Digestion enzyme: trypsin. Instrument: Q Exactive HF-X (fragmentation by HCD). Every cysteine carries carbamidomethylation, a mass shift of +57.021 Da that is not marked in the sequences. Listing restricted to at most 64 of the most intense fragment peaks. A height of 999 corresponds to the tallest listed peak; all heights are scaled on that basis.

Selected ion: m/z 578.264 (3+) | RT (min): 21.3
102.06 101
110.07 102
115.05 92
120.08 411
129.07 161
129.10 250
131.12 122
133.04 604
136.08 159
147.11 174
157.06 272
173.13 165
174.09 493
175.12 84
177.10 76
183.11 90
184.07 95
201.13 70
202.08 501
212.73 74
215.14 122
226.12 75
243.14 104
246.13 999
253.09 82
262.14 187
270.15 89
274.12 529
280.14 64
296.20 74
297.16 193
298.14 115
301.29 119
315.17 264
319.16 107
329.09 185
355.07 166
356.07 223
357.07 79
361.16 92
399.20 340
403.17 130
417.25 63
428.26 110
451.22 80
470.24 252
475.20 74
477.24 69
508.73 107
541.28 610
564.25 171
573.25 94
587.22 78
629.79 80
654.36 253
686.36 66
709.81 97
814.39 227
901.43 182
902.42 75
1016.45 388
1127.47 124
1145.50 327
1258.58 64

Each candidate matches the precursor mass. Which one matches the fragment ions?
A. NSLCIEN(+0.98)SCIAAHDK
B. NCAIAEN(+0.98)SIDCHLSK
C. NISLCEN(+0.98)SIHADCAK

The answer is NSLCIEN(+0.98)SCIAAHDK, option A. Tally of matched b and y ions: 19 for A, 1 for B and 11 for C.

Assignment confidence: 0.99
What each peak is:
102.06  imm(E)
110.07  imm(H)
129.10  y1-H2O
133.04  imm(C(cam))
147.11  y1
173.13  internal SL-CO
174.09  a2
183.11  internal SL-H2O
184.07  b2-H2O
201.13  internal SL
202.08  b2
215.14  internal IE-CO
243.14  internal IE
246.13  internal LC-CO
253.09  internal HD
262.14  y2
274.12  internal LC
297.16  b3-H2O
298.14  b3-NH3
315.17  b3
361.16  internal SLC
399.20  y3
403.17  internal CIE
451.22  y8++
470.24  y4
475.20  b4
508.73  y9++
541.28  y5
564.25  y10-H2O++
573.25  y10++
629.79  y11++
654.36  y6
709.81  y12++
814.39  y7
901.43  y8
1016.45  y9
1145.50  y10
1258.58  y11